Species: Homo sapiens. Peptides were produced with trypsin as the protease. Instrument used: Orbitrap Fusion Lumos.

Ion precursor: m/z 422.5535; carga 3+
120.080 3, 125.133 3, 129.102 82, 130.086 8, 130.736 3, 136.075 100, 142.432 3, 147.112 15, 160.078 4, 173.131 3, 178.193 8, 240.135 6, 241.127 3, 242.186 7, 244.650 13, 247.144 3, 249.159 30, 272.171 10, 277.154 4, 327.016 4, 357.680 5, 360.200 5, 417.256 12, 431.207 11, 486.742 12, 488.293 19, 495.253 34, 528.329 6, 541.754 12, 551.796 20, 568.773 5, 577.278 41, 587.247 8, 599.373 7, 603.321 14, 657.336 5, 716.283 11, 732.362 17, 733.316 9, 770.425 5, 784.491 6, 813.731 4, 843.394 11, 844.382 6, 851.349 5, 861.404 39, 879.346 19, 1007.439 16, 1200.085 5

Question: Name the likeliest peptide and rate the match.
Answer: YLKEEDANRK, probability 0.99

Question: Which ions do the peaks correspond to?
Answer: y1 at 147.112, y3 at 417.256, y4 at 488.293, y4^2 at 244.650, y5 at 603.321, y6 at 732.362, y7 at 861.404, y7^2 at 431.207, y8^2 at 495.253, y9^2 at 551.796, b2 at 277.154, y1-H2O at 129.102, y1-NH3 at 130.086, y6-H2O^2 at 357.680, y7-H2O at 843.394, y7-NH3 at 844.382, y8-NH3^2 at 486.742, a2 at 249.159, LK internal at 242.186, immonium Y at 136.075

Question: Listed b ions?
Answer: b2.

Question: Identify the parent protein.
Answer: Cell adhesion molecule 2 (CADM2, Q8N3J6), residues 171 to 180.